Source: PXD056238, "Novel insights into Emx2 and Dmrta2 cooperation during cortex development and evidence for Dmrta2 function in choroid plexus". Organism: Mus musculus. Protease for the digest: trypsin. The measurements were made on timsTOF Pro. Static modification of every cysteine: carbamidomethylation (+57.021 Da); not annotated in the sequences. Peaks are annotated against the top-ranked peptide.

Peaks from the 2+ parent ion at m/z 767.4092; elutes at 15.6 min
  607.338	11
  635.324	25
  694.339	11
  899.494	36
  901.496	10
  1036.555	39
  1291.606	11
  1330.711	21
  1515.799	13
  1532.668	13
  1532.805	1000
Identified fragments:
* 1036.555 = y9
* 899.494 = y8
* 635.324 = b6
* 1330.711 = y12-H2O
Likeliest peptide: GQQALHPTQTTVPR, possible, 60%; anything else, possible, 40%